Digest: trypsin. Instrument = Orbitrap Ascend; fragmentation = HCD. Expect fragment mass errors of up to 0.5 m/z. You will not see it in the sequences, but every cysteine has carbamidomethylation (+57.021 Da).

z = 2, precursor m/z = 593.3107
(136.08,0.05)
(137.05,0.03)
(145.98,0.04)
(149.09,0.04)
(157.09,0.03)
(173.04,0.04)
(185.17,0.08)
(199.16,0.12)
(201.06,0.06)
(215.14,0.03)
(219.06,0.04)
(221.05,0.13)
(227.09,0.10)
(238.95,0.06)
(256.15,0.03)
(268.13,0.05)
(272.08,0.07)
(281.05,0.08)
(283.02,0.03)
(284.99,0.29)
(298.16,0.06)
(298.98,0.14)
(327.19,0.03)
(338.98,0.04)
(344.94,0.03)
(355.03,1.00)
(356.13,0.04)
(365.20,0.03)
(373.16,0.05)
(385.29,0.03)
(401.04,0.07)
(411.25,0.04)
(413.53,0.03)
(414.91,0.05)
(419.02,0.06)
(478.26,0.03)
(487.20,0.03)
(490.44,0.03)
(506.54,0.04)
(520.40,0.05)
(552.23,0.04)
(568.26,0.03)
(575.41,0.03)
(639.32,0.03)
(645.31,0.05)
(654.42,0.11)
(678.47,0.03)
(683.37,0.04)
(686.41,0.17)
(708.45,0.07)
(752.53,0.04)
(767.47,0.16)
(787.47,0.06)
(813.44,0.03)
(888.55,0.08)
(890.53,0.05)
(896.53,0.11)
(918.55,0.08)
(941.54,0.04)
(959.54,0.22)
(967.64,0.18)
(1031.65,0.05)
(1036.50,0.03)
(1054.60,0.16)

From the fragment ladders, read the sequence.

For precursor m/z 593.3107 and charge 2+: neutral mass 1184.607 Da.

From the C-terminus, the y series, with water plus one proton (19.018) as its origin:
y? 185.17: +166.15 = a stretch that the mass alone does not identify
y? 298.16: +112.99 = L/I
y? 411.25: +113.09 = L/I
y? 654.42: +243.17 = a gap that could be D + K/Q, or E + N, or G + W, or R + S
y? 767.47: +113.05 = L/I
y? 896.53: +129.06 = E
y? 967.64: +71.11 = A
y? 1054.60: +86.96 = S
Between the last y ion and the whole peptide (MH+): 131.01 = M

Series: b; read from: N-terminus; start: a proton (1.007):
b2 219.06: +218.05 = a gap that could be A + F, or A + M(+15.99), or M + S
b? 888.55: +669.49 = a stretch that the mass alone does not identify
MH+ minus water minus the last b ion: 279.05 = a stretch that the mass alone does not identify

Putting the steps together: MSAEL[243.17 Da]LL[166.15 Da]. This is not a full sequence. Each L may be isoleucine.

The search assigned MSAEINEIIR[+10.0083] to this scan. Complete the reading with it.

- NE: calculated 243.086, observed 243.17
- R[+10.0083]: calculated 166.109, observed 166.15
Peptide mass: 1184.610 Da (calculated).

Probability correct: 0.99
Ions assigned: y1 (185.17) | y2 (298.16) | y3 (411.25) | y5 (654.42) | y6 (767.47) | y7 (896.53) | y8 (967.64) | y9 (1054.60) | b2 (219.06) | b8 (888.55) | y9-H2O (1036.50) | b2-H2O (201.06) | b3-H2O (272.08)